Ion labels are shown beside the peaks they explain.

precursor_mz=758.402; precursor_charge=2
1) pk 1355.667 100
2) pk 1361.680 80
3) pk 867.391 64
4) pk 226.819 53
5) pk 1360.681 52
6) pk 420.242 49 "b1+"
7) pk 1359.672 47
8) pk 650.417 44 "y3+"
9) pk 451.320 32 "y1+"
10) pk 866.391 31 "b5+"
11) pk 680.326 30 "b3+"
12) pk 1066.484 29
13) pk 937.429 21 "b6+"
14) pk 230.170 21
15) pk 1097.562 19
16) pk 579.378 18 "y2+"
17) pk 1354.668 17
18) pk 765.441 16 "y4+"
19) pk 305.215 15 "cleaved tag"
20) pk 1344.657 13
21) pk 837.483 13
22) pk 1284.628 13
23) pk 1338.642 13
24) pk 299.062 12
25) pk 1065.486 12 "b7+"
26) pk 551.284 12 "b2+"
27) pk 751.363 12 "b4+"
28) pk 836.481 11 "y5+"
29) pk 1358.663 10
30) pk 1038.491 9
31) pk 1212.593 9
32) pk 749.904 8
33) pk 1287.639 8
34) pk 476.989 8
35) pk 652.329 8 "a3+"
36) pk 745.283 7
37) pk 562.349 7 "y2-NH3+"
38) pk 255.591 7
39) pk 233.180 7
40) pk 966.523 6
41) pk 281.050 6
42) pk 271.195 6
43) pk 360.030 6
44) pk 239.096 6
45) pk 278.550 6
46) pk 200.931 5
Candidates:
1. (+304.21)-DMEADAQK(+304.21): 0.99
Mods: a TMTpro tag on the N-terminus and a TMTpro tag on K8; Chemical formula: C51[13C]14H108N12[15N]4O22S; Calculated mass: 1514.7896 Da; Matched intensity: 33%; Bond coverage: 7 of 7; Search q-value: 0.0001

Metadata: The peptides result from digestion with trypsin. MS/MS acquired on Orbitrap Fusion Lumos.